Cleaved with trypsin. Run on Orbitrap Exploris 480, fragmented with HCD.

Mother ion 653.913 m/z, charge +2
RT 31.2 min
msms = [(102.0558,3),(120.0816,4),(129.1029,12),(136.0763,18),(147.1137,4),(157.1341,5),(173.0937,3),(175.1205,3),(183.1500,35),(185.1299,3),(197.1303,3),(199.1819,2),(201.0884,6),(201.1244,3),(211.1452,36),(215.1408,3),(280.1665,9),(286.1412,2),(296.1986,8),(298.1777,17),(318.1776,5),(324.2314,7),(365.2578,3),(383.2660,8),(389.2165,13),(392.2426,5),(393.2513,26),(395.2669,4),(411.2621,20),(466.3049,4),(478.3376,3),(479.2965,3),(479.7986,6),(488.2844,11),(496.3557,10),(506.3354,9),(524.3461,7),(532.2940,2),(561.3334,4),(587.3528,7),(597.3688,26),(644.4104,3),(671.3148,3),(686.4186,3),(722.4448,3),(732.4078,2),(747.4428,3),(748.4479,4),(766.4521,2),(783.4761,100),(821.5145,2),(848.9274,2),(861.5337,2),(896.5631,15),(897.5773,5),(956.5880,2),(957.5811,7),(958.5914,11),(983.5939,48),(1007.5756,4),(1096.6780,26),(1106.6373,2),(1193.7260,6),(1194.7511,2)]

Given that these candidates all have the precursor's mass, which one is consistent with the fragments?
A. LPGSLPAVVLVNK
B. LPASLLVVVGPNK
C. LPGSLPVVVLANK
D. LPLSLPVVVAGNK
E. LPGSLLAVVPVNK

LPLSLPVVVAGNK, candidate D. The number of matched b and y ions is 5 for A, 5 for B, 5 for C, 17 for D and 5 for E.

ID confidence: 0.99
Peaks accounted for:
m/z 783.4761: y8
m/z 983.5939: y10
m/z 211.1452: b2
m/z 183.1500: a2
m/z 1096.6780: y11
m/z 597.3688: y12^2+
m/z 393.2513: b4-H2O
m/z 411.2621: b4
m/z 298.1777: int PLS
m/z 896.5631: y9
m/z 389.2165: y4
m/z 129.1029: y1-H2O
m/z 488.2844: y5
m/z 496.3557: a5
m/z 280.1665: int PLS-H2O
m/z 506.3354: b5-H2O
m/z 383.2660: a4
m/z 296.1986: int PVV
m/z 587.3528: y6
m/z 524.3461: b5
m/z 324.2314: b3
m/z 1193.7260: y12
m/z 392.2426: y8^2+
m/z 318.1776: y3
m/z 395.2669: int PVVV
m/z 147.1137: y1
m/z 466.3049: int PVVVA
m/z 201.1244: int LS
m/z 197.1303: int PV
m/z 686.4186: y7
m/z 766.4521: y8-NH3